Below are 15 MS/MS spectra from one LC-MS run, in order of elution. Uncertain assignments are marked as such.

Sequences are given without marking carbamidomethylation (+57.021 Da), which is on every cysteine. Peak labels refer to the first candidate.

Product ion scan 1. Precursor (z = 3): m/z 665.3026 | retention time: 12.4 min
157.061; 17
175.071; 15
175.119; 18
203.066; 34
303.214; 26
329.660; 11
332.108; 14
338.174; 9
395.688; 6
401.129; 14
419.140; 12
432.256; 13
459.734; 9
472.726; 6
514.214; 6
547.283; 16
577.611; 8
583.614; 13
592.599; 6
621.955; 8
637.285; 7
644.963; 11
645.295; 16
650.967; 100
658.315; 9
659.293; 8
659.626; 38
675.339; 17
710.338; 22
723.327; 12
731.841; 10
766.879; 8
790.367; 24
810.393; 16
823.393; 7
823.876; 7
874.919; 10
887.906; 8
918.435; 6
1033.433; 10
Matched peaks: prec-NH3^3 (659.63), y2 (303.21), y6 (790.37), y11^2 (710.34), y1 (175.12), y5 (675.34), y4 (547.28), y13^2 (810.39), internal DES (332.11), y3 (432.26), y14^3 (583.61), y5-NH3^2 (329.66), y14^2 (874.92), y5-NH3 (658.32), y5^2 (338.17), y7^2 (459.73), prec-H2O^3 (659.29), y15^3 (621.96), y12^2 (766.88), y10-H2O^2 (637.29), y6^2 (395.69)
Ranking: {"[Carbamyl]-SDESIKEEDKDQDEKR": "confident, 98%"}
Chemical formula: C78H128N24O37; Monoisotopic mass: 1992.8872 Da; Measured neutral mass: 1992.886 Da

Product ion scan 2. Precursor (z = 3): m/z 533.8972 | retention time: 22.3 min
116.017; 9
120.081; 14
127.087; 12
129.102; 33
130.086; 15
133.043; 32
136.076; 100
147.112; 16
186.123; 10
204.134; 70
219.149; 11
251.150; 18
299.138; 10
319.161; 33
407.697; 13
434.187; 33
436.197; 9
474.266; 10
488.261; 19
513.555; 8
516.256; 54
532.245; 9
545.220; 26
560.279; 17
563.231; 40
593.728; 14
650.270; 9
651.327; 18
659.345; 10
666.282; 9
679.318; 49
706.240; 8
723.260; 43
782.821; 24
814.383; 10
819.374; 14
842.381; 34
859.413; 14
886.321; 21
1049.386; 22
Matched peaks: Y immonium (136.08), y2 (204.13), y6 (723.26), y5 (563.23), y3 (319.16), y4 (434.19), y1-H2O (129.10), C(cam) immonium (133.04), y5-H2O (545.22), y8 (1049.39), y7 (886.32), internal LH (251.15), y1 (147.11), y1-NH3 (130.09), y9^2 (593.73), b6-H2O (859.41), y2-H2O (186.12), y10^2 (650.27), y6-NH3 (706.24)
Ranking: {"[Carbamyl]-EKLHYYCEDDGK": "confident, 98%"}
Chemical formula: C68H98N18O25S; Monoisotopic mass: 1598.6671 Da; Measured neutral mass: 1598.670 Da

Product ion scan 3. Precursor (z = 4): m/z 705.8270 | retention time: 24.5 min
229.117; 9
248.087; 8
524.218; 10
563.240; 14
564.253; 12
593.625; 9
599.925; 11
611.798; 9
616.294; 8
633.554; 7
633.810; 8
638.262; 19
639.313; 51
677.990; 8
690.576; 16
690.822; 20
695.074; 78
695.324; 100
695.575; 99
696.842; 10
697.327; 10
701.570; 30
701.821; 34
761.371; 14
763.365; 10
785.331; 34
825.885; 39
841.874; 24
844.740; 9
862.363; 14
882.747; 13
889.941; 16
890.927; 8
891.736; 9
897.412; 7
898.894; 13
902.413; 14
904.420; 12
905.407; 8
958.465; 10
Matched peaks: y15^3 (639.31), y13^2 (825.89), prec-NH3^4 iso1 (701.82), prec-NH3^4 (701.57), y14^2 (889.94), y12^2 (761.37), b21^3 (882.75), y11^2 (696.84), y15^2 (958.47), y18^3 (763.37), y14^3 (593.63), y20^4 iso1 (633.81), y20^4 (633.55)
Ranking: {"[Carbamyl]-MDDKKEDHKEEEQERQELFASR": "fairly confident, 90%"}
Chemical formula: C115H182N36O45S; Monoisotopic mass: 2819.2780 Da; Measured neutral mass: 2819.279 Da

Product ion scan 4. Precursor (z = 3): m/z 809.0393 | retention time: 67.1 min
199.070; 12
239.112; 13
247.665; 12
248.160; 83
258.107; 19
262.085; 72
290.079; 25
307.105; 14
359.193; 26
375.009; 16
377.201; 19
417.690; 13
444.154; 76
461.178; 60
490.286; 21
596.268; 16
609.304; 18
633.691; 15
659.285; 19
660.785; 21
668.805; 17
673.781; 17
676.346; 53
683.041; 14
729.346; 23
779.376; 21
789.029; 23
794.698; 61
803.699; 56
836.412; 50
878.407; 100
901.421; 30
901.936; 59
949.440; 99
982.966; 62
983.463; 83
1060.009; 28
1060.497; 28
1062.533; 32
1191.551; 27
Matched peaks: y8 (878.41), y9 (949.44), y17^2 iso1 (983.46), y2 (248.16), b3-NH3 (444.15), y17^2 (982.97), b3 (461.18), y6 (676.35), y10 (1062.53), y16^2 (901.42), y11 (1191.55), y3-H2O (359.19), y4 (490.29), y14^2 (779.38), y3 (377.20), internal QE (258.11), b10-NH3^2 (673.78), internal TH (239.11)
Ranking: {"[Carbamyl]-CEKYMLTHQELASDGEIETK": "tentative, 60%", "CEK[Carbamyl]YMLTHQELASDGEIETK": "tentative, 40%"}
Measured neutral mass: 2424.096 Da

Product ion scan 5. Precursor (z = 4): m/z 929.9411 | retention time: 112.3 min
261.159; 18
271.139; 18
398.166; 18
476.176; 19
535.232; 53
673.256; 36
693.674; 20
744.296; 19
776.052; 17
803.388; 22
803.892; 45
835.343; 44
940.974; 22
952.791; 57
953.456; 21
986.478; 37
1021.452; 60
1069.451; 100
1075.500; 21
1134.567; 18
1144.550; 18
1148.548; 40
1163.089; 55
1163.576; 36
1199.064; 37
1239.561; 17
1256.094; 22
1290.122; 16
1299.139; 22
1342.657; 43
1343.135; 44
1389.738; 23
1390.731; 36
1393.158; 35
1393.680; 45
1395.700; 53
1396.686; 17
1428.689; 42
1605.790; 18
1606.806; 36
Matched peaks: y9 (1069.45), y27^3 (952.79), y9^2 (535.23), y7 (835.34), y25^2 (1342.66), y27^2 (1428.69), y21^2 (1148.55), y22^2 (1199.06), b8-H2O (673.26), y26^2 (1393.16), y15^2 (803.39), y17^2 (940.97), y24^2 (1299.14), b9-H2O (744.30), b5 (476.18), y15 (1605.79), y11 (1239.56), y24-H2O^2 (1290.12)
Ranking: {"TGGMEGGTAVATSSLTADNDFKPVGIGLPHSENN[Deamidated]QDK": "doubtful, 35%", "TGGMEGGTAVATSSLTADNDFKPVGIGLPHSEN[Deamidated]NQDK": "doubtful, 30%", "TGGMEGGTAVATSSLTADNDFKPVGIGLPHSENNQ[Deamidated]DK": "doubtful, 20%"}
Measured neutral mass: 3715.735 Da

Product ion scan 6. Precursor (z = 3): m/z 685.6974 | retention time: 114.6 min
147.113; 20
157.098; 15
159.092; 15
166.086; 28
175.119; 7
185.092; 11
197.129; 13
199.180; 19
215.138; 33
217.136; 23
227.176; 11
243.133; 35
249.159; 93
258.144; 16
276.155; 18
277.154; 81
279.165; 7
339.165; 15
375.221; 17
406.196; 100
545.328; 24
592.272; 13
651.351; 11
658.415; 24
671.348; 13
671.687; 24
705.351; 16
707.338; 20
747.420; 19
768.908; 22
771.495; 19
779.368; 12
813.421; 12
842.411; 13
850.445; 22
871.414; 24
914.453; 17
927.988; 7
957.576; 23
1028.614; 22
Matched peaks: y6 (658.42), y5 (545.33), y8 (957.58), y14^2 (768.91), y15^2 (850.45), y9 (1028.61), y1 (147.11), y7 (771.50), y2 (276.16), y3 (375.22), y2-H2O (258.14), W immonium (159.09), b3-NH3 (339.17)
Ranking: {"[Carbamyl]-SPKYGEGHQAWIIGIVEK": "confident, 98%"}
Chemical formula: C94H143N25O27; Monoisotopic mass: 2054.0585 Da; Measured neutral mass: 2054.070 Da

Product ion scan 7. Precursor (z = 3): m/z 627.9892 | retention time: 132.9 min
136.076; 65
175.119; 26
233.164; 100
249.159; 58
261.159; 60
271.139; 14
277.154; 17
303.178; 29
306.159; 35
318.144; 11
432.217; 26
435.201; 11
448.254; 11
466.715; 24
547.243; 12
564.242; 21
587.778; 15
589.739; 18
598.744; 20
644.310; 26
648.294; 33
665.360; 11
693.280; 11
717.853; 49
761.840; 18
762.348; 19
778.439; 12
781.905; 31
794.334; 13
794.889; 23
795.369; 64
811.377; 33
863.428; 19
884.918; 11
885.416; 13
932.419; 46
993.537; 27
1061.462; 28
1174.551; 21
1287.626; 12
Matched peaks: internal FL-CO (233.16), Y immonium (136.08), y6 (795.37), internal FL (261.16), y11^2 (717.85), y7 (932.42), y5 (648.29), y12^2 (781.91), y2 (303.18), y8 (1061.46), y3 (432.22), y1 (175.12), y10^2 (644.31), y7^2 (466.72), y9 (1174.55), y13^2 (863.43), y9^2 (587.78), y4 (547.24), y10 (1287.63), b3 (448.25)
Ranking: {"[Carbamyl]-IYKFLLEHFTDEQR": "confident, 99%"}
Chemical formula: C87H128N22O25; Monoisotopic mass: 1880.9421 Da; Measured neutral mass: 1880.946 Da

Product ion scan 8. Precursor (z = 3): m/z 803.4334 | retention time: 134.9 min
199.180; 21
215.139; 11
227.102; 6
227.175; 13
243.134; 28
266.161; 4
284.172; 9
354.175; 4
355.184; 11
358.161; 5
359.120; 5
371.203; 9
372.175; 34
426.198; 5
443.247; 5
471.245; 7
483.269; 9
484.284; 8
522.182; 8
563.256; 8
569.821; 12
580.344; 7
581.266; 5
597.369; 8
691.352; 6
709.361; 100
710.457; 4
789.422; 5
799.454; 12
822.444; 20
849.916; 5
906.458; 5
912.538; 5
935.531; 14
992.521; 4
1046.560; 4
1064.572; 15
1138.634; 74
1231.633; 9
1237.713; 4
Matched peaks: y6 (709.36), internal IE (243.13), internal LL-CO (199.18), y7 (822.44), y9 (1064.57), y8 (935.53), internal LL (227.18), y6^2 (355.18), internal IE-CO (215.14), b11 (1231.63), y4 (483.27), y2 (284.17), internal PEAQH (563.26), b5 (597.37), internal DIEL (471.25), b5-NH3 (580.34), y6-H2O (691.35), internal PE (227.10), internal PEAQ (426.20), y16^2 (906.46), internal GADD (359.12), internal DIE (358.16), b8-H2O (912.54), y15^2 (849.92), b6 (710.46), y2-H2O (266.16), y9-H2O (1046.56)
Ranking: {"[Carbamyl]-IIAQKIYGADDIELLPEAQHK": "fairly confident, 90%"}
Chemical formula: C108H174N28O34; Monoisotopic mass: 2407.2747 Da; Measured neutral mass: 2407.278 Da

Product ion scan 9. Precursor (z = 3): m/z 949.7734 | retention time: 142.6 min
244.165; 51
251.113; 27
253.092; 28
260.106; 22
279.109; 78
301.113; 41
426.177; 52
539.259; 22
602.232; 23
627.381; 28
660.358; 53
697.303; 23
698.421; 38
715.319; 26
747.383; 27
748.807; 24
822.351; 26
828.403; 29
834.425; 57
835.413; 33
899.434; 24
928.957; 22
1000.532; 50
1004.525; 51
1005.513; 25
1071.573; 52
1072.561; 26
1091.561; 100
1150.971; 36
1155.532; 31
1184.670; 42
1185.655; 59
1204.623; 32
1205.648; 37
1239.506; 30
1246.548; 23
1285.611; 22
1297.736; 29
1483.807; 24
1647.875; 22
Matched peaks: y11 (1091.56), y8 (834.43), y6 (660.36), y10 (1004.53), internal QN[Deamidated]G (301.11), b12 (1239.51), y7 (747.38), b15^2 (822.35), b14^2 (748.81), b2 (260.11), y25-H2O^2 (1285.61)
Ranking: {"MQQN[Deamidated]GHDPSSGVQEFISGISSPSLSEK": "leaning, 80%", "MQQ[Deamidated]NGHDPSSGVQEFISGISSPSLSEK": "doubtful, 10%"}
Measured neutral mass: 2846.298 Da

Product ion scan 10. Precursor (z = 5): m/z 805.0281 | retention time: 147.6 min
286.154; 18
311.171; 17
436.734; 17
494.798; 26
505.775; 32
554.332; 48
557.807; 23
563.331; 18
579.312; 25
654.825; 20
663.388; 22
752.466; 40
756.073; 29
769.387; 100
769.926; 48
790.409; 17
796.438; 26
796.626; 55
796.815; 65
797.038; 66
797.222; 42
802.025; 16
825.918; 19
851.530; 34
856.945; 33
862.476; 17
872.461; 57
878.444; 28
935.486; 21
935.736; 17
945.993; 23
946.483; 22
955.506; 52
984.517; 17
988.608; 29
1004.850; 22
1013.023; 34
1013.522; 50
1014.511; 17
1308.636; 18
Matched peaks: y26^3 (955.51), y19^2 iso1 (1013.52), y5 (554.33), y7 (752.47), y19^2 (1013.02), y8 (851.53), b8^2 (505.78), y9 (988.61), y21^3 (756.07), b14^2 (878.44), y9^2 (494.80), b9^2 (579.31), y12^2 (663.39), y10^2 (563.33), internal PVN (311.17), y18^2 (984.52), y16^2 (862.48)
Ranking: {"[Carbamyl]-KLSEKIMHFPTWVDLKGEDSVPDTVHHVVVPVNPK": "fairly confident, 90%"}
Chemical formula: C183H286N48O52S; Monoisotopic mass: 4020.0931 Da; Measured neutral mass: 4020.104 Da

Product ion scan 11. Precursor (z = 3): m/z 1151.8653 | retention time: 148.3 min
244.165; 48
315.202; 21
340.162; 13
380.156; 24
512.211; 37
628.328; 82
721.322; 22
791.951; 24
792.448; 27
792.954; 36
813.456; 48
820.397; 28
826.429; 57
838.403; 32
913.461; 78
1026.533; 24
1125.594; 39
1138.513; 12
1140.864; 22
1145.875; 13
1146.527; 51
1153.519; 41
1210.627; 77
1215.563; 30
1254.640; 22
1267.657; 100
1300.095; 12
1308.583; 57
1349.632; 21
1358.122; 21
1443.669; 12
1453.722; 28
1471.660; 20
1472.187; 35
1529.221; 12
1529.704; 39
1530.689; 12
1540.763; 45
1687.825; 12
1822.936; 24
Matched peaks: y13 (1267.66), y6 (628.33), y9 (913.46), y12 (1210.63), y8 (826.43), y24^2 (1308.58), y2 (244.17), y15 (1540.76), b12 (1153.52), b6 (512.21), b10 (838.40), y23^2 (1215.56), b10-H2O (820.40), y14 (1453.72), b5-NH3 (380.16), y10 (1026.53), b9-H2O (721.32), y25-NH3^2 (1349.63), y3 (315.20), y25^2 (1358.12), internal PGGQ (340.16), prec-H2O^3 (1145.88), y29^2 (1529.22), y24-NH3^2 (1300.10), y16 (1687.83)
Ranking: {"GPGGQDGGLVWECSAGHTFSWGPSLSPTPSEAPK": "confident, 99%"}
Chemical formula: C152H221N41O50S; Monoisotopic mass: 3452.5732 Da; Measured neutral mass: 3452.574 Da

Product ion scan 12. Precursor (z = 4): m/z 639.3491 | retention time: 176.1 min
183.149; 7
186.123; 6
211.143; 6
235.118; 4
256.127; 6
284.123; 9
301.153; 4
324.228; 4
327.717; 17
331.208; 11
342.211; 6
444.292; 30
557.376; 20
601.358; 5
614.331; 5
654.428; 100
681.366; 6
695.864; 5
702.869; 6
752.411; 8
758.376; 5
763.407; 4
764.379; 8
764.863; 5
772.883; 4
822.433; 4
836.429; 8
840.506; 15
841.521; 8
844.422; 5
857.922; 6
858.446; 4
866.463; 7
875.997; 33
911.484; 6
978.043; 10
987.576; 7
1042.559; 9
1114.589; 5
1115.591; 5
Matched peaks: y6 (654.43), y14^2 (876.00), y4 (444.29), y5 (557.38), y6^2 (327.72), y7 (840.51), y3 (331.21), y16^2 (978.04), y17^2 (1042.56), internal PI-CO (183.15), y8 (987.58), internal PI (211.14), a2 (186.12), b3 (342.21), b12^2 (702.87), internal PIRPH (601.36), internal PLL (324.23), internal PH (235.12)
Ranking: {"[Carbamyl]-AVKEEGFPIRPHYFWPLLVGR": "confident, 99%"}
Chemical formula: C123H180N32O28; Monoisotopic mass: 2553.3645 Da; Measured neutral mass: 2553.367 Da

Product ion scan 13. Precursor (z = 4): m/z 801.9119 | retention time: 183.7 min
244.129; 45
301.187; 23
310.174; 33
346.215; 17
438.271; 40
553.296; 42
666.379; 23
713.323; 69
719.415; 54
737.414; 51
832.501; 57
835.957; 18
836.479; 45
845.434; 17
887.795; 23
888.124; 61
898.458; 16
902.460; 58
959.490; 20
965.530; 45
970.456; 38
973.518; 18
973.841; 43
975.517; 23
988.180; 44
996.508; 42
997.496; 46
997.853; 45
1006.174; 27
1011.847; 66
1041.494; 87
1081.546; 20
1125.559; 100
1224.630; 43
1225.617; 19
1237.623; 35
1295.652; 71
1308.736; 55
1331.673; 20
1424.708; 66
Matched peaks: y9 (1125.56), y11 (1295.65), internal PYHSEV (713.32), y12 (1424.71), y23^3 iso1 (888.12), y6-H2O (719.42), y6 (737.41), y8 (965.53), y7 (836.48), y10 (1224.63), y4 (553.30), y3 (438.27), y23^3 (887.80), y5 (666.38), b23-H2O^2 (1225.62), y26^3 (973.52)
Ranking: {"[Carbamyl]-TAASGIPYHSEVPVSLKEAVCEVALDYKK": "fairly confident, 85%", "other": "doubtful, 15%"}
Chemical formula: C142H226N36O46S; Monoisotopic mass: 3203.6173 Da; Measured neutral mass: 3203.618 Da

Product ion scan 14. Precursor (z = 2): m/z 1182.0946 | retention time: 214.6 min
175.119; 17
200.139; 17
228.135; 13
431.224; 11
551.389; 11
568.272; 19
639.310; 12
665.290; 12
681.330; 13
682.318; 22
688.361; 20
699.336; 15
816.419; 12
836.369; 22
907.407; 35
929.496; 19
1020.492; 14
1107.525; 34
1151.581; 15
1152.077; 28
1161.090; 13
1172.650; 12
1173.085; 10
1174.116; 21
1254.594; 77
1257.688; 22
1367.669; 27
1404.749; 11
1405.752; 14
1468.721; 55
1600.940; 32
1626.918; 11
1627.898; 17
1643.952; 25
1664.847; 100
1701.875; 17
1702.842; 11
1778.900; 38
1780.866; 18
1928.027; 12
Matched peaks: y14 (1664.85), y10 (1254.59), y12 (1468.72), y15 (1778.90), y7 (907.41), y9 (1107.53), y11 (1367.67), b6-NH3 (682.32), y6 (836.37), b5-NH3 (568.27), y1 (175.12), b6 (699.34), y8 (1020.49), b6-H2O (681.33), prec-H2O^2 (1173.09)
Ranking: {"[Carbamyl]-QVEGKNPVTIFSLATNEMWR": "fairly confident, 95%"}
Chemical formula: C104H163N29O32S; Monoisotopic mass: 2362.1740 Da; Measured neutral mass: 2362.175 Da

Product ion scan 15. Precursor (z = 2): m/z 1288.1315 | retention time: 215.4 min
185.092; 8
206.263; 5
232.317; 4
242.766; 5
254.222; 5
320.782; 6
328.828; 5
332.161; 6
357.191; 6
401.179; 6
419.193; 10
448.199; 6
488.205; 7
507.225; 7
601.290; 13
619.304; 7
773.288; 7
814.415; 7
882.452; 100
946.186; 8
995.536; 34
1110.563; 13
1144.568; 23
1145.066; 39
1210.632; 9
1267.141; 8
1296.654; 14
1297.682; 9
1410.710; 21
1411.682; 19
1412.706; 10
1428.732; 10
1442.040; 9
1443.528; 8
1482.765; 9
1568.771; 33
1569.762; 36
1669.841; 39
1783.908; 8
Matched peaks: y7 (882.45), y21^2 iso1 (1145.07), y15 (1669.84), y14 iso1 (1569.76), y8 (995.54), y14 (1568.77), y21^2 (1144.57), y12 (1410.71), y11 (1296.65), y9 (1110.56), internal PSFS (419.19), internal PS (185.09), internal PSFSSI (619.30), a3 (357.19), internal PSF (332.16)
Ranking: {"WTPSFSSITSANSVDLPACFFLK": "fairly confident, 90%"}
Chemical formula: C119H175N27O35S; Monoisotopic mass: 2574.2465 Da; Measured neutral mass: 2574.248 Da

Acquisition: The sample comes from Homo sapiens. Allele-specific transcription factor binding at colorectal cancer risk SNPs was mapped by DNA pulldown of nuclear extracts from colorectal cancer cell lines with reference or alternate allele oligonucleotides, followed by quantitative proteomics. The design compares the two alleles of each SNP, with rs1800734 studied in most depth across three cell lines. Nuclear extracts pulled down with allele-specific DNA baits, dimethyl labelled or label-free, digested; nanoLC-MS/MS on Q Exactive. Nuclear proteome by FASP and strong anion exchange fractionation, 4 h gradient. The sample: strain: LoVo. For digestion, trypsin was used. The method of fragmentation was HCD.